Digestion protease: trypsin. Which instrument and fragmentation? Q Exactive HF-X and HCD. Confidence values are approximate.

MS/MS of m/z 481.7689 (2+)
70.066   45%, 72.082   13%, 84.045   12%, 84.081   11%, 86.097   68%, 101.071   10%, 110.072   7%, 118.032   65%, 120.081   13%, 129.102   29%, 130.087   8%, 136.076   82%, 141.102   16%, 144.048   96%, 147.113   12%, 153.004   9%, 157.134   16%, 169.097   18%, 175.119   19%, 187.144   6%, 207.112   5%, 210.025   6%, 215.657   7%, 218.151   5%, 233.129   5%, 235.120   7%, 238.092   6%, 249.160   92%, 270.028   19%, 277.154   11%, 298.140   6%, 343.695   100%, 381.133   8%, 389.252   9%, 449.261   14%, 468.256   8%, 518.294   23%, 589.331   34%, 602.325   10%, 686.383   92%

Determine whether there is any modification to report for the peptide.
No, none.

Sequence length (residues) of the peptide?
8 residues in total.

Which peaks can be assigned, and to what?
175.119 [y1]; 389.252 [y3]; 518.294 [y4]; 589.331 [y5]; 686.383 [y6]; 343.695 [y6(2+)]; 277.154 [b2]; 249.160 [a2]; 141.102 [internal-PA-28]; 169.097 [internal-PA]; 298.140 [internal-PAE]; 70.066 [immonium P]; 84.045 [immonium E-18]; 86.097 [immonium L/I]; 136.076 [immonium Y]

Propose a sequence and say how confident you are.
YIPAETLR [0.99]

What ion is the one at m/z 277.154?
The signal at m/z 277.154 corresponds to b2, namely the first 2 residues (YI), charge 1+.

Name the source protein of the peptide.
Light harvesting complex protein (LHCP32, D7FV33), residues 75 to 82.

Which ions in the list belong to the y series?
y1, y3, y4, y5 and y6.